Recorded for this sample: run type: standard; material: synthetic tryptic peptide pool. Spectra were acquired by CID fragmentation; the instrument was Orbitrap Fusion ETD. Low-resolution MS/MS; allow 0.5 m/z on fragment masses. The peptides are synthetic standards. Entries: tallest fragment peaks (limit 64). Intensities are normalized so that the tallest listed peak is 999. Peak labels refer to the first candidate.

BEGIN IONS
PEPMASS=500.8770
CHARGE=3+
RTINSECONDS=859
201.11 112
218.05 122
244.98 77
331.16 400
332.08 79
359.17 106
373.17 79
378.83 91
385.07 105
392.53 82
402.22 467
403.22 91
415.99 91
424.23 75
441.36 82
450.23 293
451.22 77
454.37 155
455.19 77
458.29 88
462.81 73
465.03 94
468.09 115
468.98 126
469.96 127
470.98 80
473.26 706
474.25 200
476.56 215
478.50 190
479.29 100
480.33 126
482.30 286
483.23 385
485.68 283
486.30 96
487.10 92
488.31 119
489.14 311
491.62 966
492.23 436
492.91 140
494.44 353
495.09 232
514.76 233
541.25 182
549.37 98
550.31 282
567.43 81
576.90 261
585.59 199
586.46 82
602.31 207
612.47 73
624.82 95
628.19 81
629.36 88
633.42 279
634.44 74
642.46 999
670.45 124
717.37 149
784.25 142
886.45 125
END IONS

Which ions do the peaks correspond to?
218.05 -> b2, 331.16 -> y3, 359.17 -> y7++, 402.22 -> y4, 403.22 -> y4 isotope, 450.23 -> b8++, 473.26 -> y5, 474.25 -> y5 isotope, 495.09 -> precursor-H2O+++, 514.76 -> b9++, 541.25 -> b4 or b10-H2O++, 549.37 -> y11++, 550.31 -> b10++, 576.90 -> b11-H2O++, 602.31 -> y6, 642.46 -> y12++, 717.37 -> y7, 784.25 -> b7

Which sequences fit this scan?
GC[+57.0215]WHGGEDEAAPSK (99%)

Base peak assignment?
What appears at m/z 642.46 is y12++, namely the last 12 residues (WHGGEDEAAPSK), charge 2+.

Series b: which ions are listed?
b2, b7, b8, b9 and b10.

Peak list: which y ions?
y3, y4, y5, y6, y7, y11 and y12.

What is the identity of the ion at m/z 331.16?
m/z 331.16 = y3; the last 3 residues (PSK), charge 1+.